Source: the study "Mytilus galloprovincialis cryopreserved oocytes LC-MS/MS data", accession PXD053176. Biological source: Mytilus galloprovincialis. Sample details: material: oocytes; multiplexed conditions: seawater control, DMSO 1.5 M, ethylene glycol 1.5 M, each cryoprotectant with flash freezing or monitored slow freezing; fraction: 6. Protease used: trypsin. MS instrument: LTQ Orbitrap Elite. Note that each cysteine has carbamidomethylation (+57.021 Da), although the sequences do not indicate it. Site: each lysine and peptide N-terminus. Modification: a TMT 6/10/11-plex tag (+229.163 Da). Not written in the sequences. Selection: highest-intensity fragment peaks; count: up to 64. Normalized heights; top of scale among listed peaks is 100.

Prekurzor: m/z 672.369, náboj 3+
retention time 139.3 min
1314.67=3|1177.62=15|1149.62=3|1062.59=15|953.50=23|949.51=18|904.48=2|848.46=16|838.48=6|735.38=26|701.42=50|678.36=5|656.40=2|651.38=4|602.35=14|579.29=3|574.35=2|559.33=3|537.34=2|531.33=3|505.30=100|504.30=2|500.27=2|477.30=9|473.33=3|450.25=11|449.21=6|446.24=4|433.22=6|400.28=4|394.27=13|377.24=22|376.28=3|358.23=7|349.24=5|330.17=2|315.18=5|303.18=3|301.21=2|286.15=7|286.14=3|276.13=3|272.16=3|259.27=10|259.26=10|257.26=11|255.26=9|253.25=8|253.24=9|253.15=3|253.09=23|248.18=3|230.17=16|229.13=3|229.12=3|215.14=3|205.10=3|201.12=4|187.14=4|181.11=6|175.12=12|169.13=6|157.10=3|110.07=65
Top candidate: FQPVHDLTIGVEFGAR
Confidence in the match: 0.99
Other possibilities: none
Backbone bonds with an ion: 14 of 15; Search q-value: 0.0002; Observed mass: 2014.085 Da
Peaks accounted for:
ion	m/z
Imm-H	110.07
internal GV	157.10
y(1)+	175.12
internal LT-CO	187.14
internal DL-CO	201.12
internal FG	205.10
internal LT	215.14
internal DL	229.12
y(2)-NH3+	229.13
cleaved tag	230.17
internal HD	253.09
internal TIG	272.16
internal FGA	276.13
internal GVE	286.14
y(3)-NH3+	286.15
y(3)+	303.18
internal DLT	330.17
a(1)+	349.24
b(1)+	377.24
y(4)-NH3+	433.22
internal PVHD	449.21
y(4)+	450.25
a(2)+	477.30
b(2)+	505.30
a(3)+	574.35
y(5)+	579.29
b(3)+	602.35
y(6)+	678.36
b(4)+	701.42
y(7)+	735.38
b(5)+	838.48
y(8)+	848.46
y(9)+	949.51
b(6)+	953.50
y(10)+	1062.59
b(8)-H2O+	1149.62
y(11)+	1177.62